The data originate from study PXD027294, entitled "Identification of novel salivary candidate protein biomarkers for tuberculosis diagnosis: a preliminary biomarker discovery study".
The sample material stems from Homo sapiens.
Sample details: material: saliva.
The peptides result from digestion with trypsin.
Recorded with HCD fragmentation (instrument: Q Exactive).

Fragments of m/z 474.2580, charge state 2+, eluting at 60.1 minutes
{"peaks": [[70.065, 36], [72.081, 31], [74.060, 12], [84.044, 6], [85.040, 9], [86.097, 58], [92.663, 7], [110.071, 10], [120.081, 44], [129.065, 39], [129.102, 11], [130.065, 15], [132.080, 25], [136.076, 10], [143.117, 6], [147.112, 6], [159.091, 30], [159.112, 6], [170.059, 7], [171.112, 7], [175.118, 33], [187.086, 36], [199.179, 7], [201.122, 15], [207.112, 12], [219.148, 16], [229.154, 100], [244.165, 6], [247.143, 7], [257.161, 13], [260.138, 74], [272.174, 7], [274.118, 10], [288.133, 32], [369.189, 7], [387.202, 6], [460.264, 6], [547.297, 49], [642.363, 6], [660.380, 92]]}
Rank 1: TWIDRTR
Posterior probability: 0.65
Explained peaks: y1 at 175.118; y4 at 547.297; y5 at 660.380; b2 at 288.133; b6++ at 387.202; a1 at 74.060; a2 at 260.138; Imm-L/I at 86.097; Imm-W at 159.091